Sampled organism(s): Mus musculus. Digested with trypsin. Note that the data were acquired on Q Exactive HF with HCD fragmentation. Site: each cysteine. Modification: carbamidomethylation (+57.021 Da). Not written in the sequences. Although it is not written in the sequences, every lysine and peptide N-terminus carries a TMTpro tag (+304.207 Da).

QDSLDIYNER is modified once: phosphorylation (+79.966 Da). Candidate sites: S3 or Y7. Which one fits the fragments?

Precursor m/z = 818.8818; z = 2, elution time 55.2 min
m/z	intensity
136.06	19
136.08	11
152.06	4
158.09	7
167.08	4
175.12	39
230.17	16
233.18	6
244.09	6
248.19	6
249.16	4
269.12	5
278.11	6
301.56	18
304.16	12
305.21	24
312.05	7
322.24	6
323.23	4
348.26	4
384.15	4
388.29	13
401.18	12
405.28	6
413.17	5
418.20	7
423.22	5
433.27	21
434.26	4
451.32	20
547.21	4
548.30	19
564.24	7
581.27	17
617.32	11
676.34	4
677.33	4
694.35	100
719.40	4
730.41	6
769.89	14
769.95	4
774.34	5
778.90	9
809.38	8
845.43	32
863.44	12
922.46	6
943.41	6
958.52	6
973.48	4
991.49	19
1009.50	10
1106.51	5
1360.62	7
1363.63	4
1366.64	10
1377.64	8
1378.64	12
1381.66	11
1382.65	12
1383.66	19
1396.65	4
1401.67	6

Site: S3. Peptide: QDS[+79.9663]LDIYNER. The evidence from y4 at 581.27, y5 at 694.35 and y6 at 809.38 fits S3 and not Y7.

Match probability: 0.99
Peak assignments:
- 175.12: y1
- 304.16: y2
- 418.20: y3
- 581.27: y4
- 694.35: y5
- 809.38: y6
- 922.46: y7
- 433.27: b1
- 548.30: b2
- 943.41: b5
- 158.09: y1-NH3
- 401.18: y3-NH3
- 564.24: y4-NH3
- 676.34: y5-H2O
- 677.33: y5-NH3
- 991.49: y8-H3PO4
- 1106.51: y9-H3PO4
- 617.32: b3-H3PO4
- 730.41: b4-H3PO4
- 845.43: b5-H3PO4
- 958.52: b6-H3PO4
- 405.28: a1
- 769.89: prec-H3PO4²⁺
- 244.09: int(NE)
- 278.11: int(YN)
- 136.08: imm Y
- 305.21: intact tag